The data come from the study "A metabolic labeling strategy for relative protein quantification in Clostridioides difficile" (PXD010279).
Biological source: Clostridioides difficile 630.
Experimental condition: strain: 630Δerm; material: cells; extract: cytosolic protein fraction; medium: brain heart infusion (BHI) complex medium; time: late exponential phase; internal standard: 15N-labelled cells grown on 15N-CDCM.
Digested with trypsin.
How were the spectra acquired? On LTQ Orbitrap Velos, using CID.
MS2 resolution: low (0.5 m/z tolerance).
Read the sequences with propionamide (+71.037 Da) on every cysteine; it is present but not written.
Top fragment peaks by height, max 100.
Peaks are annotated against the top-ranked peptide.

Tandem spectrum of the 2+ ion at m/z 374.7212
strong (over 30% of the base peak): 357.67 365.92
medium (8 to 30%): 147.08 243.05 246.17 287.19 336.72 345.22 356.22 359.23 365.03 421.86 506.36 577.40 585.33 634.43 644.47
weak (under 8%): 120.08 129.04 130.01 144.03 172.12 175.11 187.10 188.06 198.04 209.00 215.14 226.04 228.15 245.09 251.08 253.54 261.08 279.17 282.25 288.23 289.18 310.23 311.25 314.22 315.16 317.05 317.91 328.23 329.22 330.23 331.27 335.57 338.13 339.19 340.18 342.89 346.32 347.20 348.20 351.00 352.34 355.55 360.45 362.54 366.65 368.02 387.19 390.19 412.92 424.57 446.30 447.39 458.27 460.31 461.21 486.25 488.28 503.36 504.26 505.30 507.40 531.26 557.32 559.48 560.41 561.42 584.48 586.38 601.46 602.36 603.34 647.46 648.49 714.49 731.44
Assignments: 147.08 is y1, 246.17 is y2, 359.23 is y3, 506.36 is y4, 577.40 is y5, 634.43 is y6, 172.12 is b2, 243.05 is b3, 390.19 is b4, 503.36 is b5, 602.36 is b6, 129.04 is y1-18, 560.41 is y5-17, 226.04 is b3-17, 486.25 is b5-17, 585.33 is b6-17, 215.14 is a3, 365.92 is p-18^2, 507.40 is y4 isotope, 561.42 is y5-17 isotope, 586.38 is b6-17 isotope
Peptide matches:
1. NGAFLVK | 99%
PTMs: none | Formula: C35H57N9O9 | Calculated monoisotopic mass: 747.4279 Da | Matched intensity: 49% | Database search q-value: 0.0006 | Protein match: DNA mismatch repair protein MutS (mutS, Q187T6) | Protein positions: 444-450 | Taxon: Clostridioides difficile | Measured neutral mass: 747.428 Da | Residues whose order the peaks leave open: none